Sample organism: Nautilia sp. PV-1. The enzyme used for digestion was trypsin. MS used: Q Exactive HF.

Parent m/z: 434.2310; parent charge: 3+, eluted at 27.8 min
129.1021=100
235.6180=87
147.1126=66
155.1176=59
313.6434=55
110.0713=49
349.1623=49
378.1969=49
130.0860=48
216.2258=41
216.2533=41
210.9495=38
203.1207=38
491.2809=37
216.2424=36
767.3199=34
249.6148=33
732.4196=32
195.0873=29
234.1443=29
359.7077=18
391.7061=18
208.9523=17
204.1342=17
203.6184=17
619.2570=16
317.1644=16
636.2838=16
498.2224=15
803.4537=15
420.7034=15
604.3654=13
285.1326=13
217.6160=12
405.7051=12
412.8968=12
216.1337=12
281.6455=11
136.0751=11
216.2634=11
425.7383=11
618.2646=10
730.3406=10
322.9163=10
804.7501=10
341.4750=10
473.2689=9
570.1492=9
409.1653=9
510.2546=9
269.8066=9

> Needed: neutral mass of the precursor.
First m/z − 1.00728, then × 3: 1299.671 Da.

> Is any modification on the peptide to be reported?
Yes, this peptide carries oxidation on M2.

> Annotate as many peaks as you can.
110.0713: H immonium
129.1021: y(1)-H2O
130.0860: y(1)-NH3
147.1126: y(1)
216.1337: y(2)-H2O
234.1443: y(2)
249.6148: b(4)++
285.1326: b(5)++
313.6434: b(6)++
349.1623: b(7)++
378.1969: y(4)
405.7051: b(8)++
412.8968: precursor-CH4SO+++
473.2689: y(5)-H2O
491.2809: y(5)
498.2224: b(4)
604.3654: y(6)
732.4196: y(8)
803.4537: y(9)

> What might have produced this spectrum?
RM[Oxidation]GHAGAIISGSK [confident, 99%]

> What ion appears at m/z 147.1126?
The peak at m/z 147.1126 is y(1): the last residue (K), charge 1+.

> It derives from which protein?
Succinate--CoA ligase [ADP-forming] subunit alpha (sucD, B9L5I5, Nautilia profundicola), residues 244 to 256.

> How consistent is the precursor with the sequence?
Computed m/z 434.2312, giving -0.4 ppm error.